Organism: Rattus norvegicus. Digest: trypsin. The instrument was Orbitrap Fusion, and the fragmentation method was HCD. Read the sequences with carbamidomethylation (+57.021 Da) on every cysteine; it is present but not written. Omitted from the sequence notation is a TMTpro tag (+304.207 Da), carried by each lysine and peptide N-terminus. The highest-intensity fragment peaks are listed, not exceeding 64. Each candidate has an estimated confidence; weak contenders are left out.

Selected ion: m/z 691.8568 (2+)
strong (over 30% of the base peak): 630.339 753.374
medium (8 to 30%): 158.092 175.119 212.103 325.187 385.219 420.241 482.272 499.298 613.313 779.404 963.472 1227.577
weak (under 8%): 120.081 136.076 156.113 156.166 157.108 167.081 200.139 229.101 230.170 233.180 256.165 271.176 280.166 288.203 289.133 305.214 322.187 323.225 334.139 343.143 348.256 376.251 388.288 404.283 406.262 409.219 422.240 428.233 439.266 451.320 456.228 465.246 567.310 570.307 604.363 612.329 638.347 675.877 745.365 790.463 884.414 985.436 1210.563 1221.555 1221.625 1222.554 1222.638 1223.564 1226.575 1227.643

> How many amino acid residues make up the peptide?
A total of 9 residues.

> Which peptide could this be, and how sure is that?
DFADMPNLR, 0.99

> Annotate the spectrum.
F immonium 120.081
y1-18 157.108
y1-17 158.092
y1 175.119
int(PN) 212.103
int(MP) 229.101
y2-17 271.176
y2 288.203
cleaved tag 305.214
int(PNL) 325.187
int(FAD) 334.139
int(MPN) 343.143
y3-17 385.219
b1 420.241
int(MPNL) 456.228
y4-17 482.272
y4 499.298
b2 567.310
y5-17 613.313
y5 630.339
b3 638.347
y6 745.365
b4 753.374
b5 884.414
y8 963.472

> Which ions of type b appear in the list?
b1, b2, b3, b4 and b5.

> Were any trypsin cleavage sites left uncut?
No missed sites.